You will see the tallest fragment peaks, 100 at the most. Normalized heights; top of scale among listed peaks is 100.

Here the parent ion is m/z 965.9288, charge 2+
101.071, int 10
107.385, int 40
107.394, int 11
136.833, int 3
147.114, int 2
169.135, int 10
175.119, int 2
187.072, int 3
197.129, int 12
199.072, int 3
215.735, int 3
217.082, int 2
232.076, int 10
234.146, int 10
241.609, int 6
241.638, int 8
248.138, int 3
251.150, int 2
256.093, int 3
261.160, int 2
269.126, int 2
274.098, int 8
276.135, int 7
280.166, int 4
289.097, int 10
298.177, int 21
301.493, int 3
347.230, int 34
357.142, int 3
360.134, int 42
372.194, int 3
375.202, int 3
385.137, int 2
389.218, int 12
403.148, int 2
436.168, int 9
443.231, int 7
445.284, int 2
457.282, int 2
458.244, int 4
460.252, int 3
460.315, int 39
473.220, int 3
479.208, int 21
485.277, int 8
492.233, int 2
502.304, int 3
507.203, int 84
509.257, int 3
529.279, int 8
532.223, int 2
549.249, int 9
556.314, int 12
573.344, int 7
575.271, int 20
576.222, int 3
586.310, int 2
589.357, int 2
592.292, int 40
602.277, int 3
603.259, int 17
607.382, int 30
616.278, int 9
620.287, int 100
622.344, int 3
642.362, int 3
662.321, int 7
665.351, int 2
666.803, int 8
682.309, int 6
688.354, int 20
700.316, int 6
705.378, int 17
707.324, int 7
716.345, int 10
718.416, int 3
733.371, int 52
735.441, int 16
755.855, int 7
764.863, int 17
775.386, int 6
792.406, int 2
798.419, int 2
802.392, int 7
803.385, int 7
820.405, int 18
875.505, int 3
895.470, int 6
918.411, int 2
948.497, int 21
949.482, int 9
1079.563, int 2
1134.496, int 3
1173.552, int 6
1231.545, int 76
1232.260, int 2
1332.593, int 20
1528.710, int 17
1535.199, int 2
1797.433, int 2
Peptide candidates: {"AN[Deamidated]SEPVTPSEDDIAEAER": "99%"}
Precursor mass error: -0.5 ppm
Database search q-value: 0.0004
Precursor neutral mass: 1929.843 Da
Order taken from the database: A1-N2, S3-E4, S9-E10, A14-E15, A16-E17
Peak annotations: y1 175.119, y3 375.202, y5 575.271, y6 688.354, y7 803.385, y8 918.411, y10 1134.496, y11 1231.545, y11^2+ 616.278, y12 1332.593, y12^2+ 666.803, y13^2+ 716.345, y14 1528.710, y14^2+ 764.863, b2 187.072, b4 403.148, b7 700.316, y13-H2O^2+ 707.324, y14-H2O^2+ 755.855, b3-H2O 256.093, b4-H2O 385.137, b7-H2O 682.309, int PVT-H2O 280.166, int PVT 298.177

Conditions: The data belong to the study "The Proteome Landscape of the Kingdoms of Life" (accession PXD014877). The sample: organism: Gallus gallus; fraction: high-pH fraction 7. Proteins were cut into peptides with trypsin. For these measurements the instrument was Q Exactive and fragmentation was done by HCD.